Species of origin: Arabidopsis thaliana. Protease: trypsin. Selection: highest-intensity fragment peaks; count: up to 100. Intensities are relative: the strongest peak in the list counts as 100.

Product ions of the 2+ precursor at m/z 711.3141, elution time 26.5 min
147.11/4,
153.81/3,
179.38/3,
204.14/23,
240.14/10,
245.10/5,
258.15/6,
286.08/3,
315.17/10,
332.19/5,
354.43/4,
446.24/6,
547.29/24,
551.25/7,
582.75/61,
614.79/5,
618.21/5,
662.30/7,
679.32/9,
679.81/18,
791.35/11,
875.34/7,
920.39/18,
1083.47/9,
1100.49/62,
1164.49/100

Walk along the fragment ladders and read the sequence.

For the precursor at m/z 711.3141 in charge state 2+, the neutral mass is 1420.614 Da.

y ladder, starting at 19.018 for water plus a proton, read from the C-terminus:
y1 147.11: +128.09 = K
y2 204.14: +57.03 = G
y3 332.19: +128.05 = Q
y4 446.24: +114.05 = N
y5 547.29: +101.05 = T
y6 662.30: +115.01 = D
y7 791.35: +129.05 = E
y8 920.39: +129.04 = E
y10 1164.49: +244.10 = a gap (could be M(+15.99) + P, in either order)
From the final y ion to the full peptide (MH+): 257.13 = a gap (could be A + W, or E + K, or R + T, in either order)

b-ion series, N-terminus onward, starting at 1.007 (a proton):
b2 258.15: +257.14 = a gap (could be E + K, or R + T, in either order)
b 875.34: +617.19 = a stretch of undetermined residues

Reading, N- to C-terminus: {257.14}{244.10}EEDTNQGK (unresolved stretches are given as masses).

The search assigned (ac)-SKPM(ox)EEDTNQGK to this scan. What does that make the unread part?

257.14 = (ac)-SK (calculated 257.138)
244.10 = PM(ox) (calculated 244.088)
Whole peptide: calculated 1420.614 Da, measured 1420.614.

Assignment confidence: 98%
Fragment ions:
147.11: y1
204.14: y2
240.14: b2-H2O
245.10: internal PM(ox)
258.15: b2
315.17: y3-NH3
332.19: y3
446.24: y4
547.29: y5
582.75: y10++
662.30: y6
791.35: y7
875.34: b7
920.39: y8
1100.49: y10-CH4SO
1164.49: y10